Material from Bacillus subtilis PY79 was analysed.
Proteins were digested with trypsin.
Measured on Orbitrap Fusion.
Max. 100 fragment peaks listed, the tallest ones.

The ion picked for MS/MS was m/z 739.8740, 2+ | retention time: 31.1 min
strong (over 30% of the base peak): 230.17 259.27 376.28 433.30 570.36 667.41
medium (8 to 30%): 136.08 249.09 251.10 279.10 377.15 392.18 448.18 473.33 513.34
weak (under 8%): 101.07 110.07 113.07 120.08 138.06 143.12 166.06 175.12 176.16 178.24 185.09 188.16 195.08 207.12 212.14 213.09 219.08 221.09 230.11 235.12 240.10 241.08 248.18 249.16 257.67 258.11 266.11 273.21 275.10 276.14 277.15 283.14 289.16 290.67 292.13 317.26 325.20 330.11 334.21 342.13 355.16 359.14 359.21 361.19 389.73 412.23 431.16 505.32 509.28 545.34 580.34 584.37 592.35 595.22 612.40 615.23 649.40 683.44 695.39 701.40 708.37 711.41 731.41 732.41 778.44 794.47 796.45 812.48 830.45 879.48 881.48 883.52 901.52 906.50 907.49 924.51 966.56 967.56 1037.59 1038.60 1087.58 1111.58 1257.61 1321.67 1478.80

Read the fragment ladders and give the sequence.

Precursor (2+) at m/z 739.8740: neutral mass 1477.733 Da.

y ladder as read from the C-terminus, with water plus a proton (19.018) as the base:
y1 376.28: +357.26 = K(+229.16)
y2 433.30: +57.02 = G
y3 570.36: +137.06 = H
y4 667.41: +97.05 = P
y5 796.45: +129.04 = E
y6 924.51: +128.06 = Q
y7 1087.58: +163.07 = Y
From the end of the y ladder to the whole peptide (MH+): 391.16 = a stretch that the mass alone does not identify

From a start of one proton (1.007), the b ions read from the N-terminal end:
b2 279.10: +278.09 = a gap that could be D + Y, or F + M, or M + M(+15.99)
b3 392.18: +113.08 = L/I

These steps get as far as [278.09 Da]LYQEPHGK[TMT6plex], leaving the gaps open. L stands for leucine or isoleucine, which have the same mass.

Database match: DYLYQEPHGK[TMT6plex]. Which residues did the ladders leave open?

The gap of 278.09 is DY, calculated 278.090.
The whole peptide comes to 1477.740 Da, against 1477.733 measured.

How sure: near certain
Peaks accounted for:
- Q immonium, 101.07
- H immonium, 110.07
- Y immonium, 136.08
- intact tag, 230.17
- a2, 251.10
- b2, 279.10
- QEP internal, 355.16
- y1, 376.28
- y5-H2O++, 389.73
- b3, 392.18
- y2, 433.30
- y3, 570.36
- y4-H2O, 649.40
- y4, 667.41
- y5-H2O, 778.44
- y5, 796.45
- y6-H2O, 906.50
- y6-NH3, 907.49
- y6, 924.51
- y7, 1087.58